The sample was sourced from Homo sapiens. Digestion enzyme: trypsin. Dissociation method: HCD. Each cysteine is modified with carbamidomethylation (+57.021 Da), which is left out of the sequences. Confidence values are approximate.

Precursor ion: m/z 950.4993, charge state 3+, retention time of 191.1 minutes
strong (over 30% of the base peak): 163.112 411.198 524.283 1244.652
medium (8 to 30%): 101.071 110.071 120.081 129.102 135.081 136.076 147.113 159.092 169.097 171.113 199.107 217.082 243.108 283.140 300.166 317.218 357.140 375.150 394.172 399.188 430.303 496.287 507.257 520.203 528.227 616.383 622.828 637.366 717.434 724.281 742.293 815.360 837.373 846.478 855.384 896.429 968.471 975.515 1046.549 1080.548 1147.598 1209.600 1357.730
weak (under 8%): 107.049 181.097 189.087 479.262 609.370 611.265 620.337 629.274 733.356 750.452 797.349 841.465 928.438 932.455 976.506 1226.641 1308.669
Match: DTGTYGFLLPANQIIPTAEETWLGLK via the M+1 peak
Confidence: probable
Molecular formula: C132H202N30O40 | Calculated mass: 2847.4695 Da | Intensity explained: 71% | Bond coverage: 15 of 25 | Protein match: Carboxypeptidase A4 (CPA4, Q9UI42) | Taxon: Homo sapiens | Precursor neutral mass: 2848.476 Da (M+1 peak)
Assigned peaks:
1244.65: y11
411.20: internal PANQ
524.28: internal PANQI
622.83: y11^2
968.47: b9
283.14: internal PAN
637.37: internal PANQII
837.37: b8-18
136.08: immonium Y
1046.55: y9
855.38: b8
1357.73: y12
357.14: b4-18
120.08: immonium F
171.11: internal LG
243.11: internal NQ
375.15: b4
616.38: y5
430.30: y4
101.07: immonium Q
147.11: y1
317.22: y3
1147.60: y10
199.11: internal PT
717.43: y6
217.08: b2
520.20: b5-18
129.10: y1-18
528.23: internal PTAEE
975.52: y8
169.10: internal PA
846.48: y7
159.09: immonium W
399.19: internal PTAE
1226.64: y11-18
181.10: internal PT-18
629.27: internal PTAEET
189.09: a2